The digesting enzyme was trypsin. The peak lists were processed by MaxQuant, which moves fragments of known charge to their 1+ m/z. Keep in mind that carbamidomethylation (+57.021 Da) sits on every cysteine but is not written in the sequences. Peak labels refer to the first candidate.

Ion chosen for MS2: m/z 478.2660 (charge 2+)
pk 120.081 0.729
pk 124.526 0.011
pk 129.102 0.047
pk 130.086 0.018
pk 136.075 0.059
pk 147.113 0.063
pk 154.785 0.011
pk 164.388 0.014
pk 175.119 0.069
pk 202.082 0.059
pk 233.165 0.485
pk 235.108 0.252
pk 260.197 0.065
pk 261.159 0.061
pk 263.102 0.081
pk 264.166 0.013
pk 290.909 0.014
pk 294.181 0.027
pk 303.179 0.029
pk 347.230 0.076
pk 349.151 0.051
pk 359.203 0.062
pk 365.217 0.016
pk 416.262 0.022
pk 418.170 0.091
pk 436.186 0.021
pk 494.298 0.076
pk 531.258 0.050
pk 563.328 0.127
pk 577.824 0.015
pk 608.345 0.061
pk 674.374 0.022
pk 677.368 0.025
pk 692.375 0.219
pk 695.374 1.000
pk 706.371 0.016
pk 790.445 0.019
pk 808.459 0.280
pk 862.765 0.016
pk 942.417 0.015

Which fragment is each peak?
147.113,y1 +K
260.197,y2 +L
347.230,y3 +S
494.298,y4 +F
608.345,y5 +N
695.374,y6 +S
808.459,y7 +L
261.159,b2 +FL
129.102,y1-H2O
130.086,y1-NH3
677.368,y6-H2O
790.445,y7-H2O
233.165,a2
202.082,int. SN
235.108,int. FS
349.151,int. SNF
436.186,int. SNFS
120.081,imm F

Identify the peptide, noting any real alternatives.
#1 FLSNFSLK (confidence 99%)